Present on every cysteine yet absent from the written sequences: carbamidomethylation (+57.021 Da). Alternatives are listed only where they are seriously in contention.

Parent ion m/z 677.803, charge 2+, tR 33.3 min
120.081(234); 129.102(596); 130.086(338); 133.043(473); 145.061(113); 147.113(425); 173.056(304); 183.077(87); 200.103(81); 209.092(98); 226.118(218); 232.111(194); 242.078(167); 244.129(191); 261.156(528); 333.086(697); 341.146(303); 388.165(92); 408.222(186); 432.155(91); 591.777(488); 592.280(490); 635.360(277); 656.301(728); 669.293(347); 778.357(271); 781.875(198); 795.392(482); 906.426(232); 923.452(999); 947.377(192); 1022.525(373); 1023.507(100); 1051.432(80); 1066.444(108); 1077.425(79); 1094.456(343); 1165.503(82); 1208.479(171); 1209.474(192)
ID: (+43.01)-ECVQCRAFNK
Posterior probability: 0.99
Mods: carbamylation on the N-terminus | Chemical formula: C54H87N19O18S2 | Share of listed intensity explained: 80% | Protein match: Integrin beta-1 (ITGB1, P05556) | Residues: 645-654 | Protein's organism: Homo sapiens | Measured neutral mass: 1353.591 Da | Order not fixed by the main ion series: R6-A7
Identified fragments: 120.081 F immonium; 129.102 y1-H2O; 130.086 y1-NH3; 133.043 C(cam) immonium; 145.061 a1; 147.113 y1; 173.056 b1; 244.129 y2-NH3; 261.156 y2; 333.086 b2; 388.165 internal CVQ; 408.222 y3; 432.155 b3; 591.777 y9^2; 592.280 y9^2 iso1; 635.360 y5; 669.293 precursor-NH3^2; 778.357 y6-NH3; 795.392 y6; 906.426 y7-NH3; 923.452 y7; 947.377 b7; 1022.525 y8; 1077.425 b8-NH3; 1094.456 b8; 1165.503 y9-NH3; 1208.479 b9; 1209.474 b9 iso1

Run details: The sample was obtained from Homo sapiens. Sample conditions: strain: U2OS; extract: His10-SUMO-2 conjugate purification (denaturing). Protease: trypsin. Spectra were acquired by HCD fragmentation.